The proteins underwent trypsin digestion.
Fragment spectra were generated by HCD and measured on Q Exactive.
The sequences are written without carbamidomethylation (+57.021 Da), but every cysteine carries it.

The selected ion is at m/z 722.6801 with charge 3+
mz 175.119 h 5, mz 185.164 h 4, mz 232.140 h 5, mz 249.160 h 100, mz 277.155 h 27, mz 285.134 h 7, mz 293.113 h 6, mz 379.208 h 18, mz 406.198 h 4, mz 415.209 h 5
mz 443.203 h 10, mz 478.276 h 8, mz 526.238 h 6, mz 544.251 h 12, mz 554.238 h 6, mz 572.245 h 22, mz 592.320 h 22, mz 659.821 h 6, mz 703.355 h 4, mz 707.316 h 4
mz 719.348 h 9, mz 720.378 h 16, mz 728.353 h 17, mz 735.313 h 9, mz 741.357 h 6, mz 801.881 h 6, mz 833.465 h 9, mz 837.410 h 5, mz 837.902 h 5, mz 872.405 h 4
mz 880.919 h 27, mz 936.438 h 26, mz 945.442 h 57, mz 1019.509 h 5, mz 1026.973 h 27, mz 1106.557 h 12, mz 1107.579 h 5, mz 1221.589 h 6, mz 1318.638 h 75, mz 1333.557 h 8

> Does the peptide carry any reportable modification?
The answer is no.

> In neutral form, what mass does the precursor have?
The m/z less the proton mass (1.00728), all multiplied by 3, is 2165.018 Da.

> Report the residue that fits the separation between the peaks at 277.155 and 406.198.
The match is glutamate (E): gap 129.043, residue mass 129.043.

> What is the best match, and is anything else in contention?
1) LYESAFHPDSGELQNVFGR (prob. 0.99)

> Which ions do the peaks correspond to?
* 249.160 = a2
* 1318.638 = y12
* 945.442 = b8
* 277.155 = b2
* 1026.973 = y18 2+
* 880.919 = y16 2+
* 936.438 = y17-H2O 2+
* 592.320 = y5
* 379.208 = y3
* 728.353 = y13 2+
* 720.378 = y6
* 1106.557 = y10
* 443.203 = internal SAFH
* 719.348 = y13-H2O 2+
* 833.465 = y7
* 1333.557 = b12
* 478.276 = y4
* 285.134 = internal FH
* 1221.589 = y11
* 659.821 = y12 2+
* 293.113 = internal YE
* 801.881 = y14 2+
* 232.140 = y2
* 175.119 = y1
* 837.410 = y15 2+
* 703.355 = y6-NH3
* 406.198 = b3
* 872.405 = y16-NH3 2+

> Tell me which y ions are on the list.
y1, y2, y3, y4, y5, y6, y7, y10, y11, y12, y13, y14, y15, y16 and y18.

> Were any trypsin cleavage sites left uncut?
No site was missed.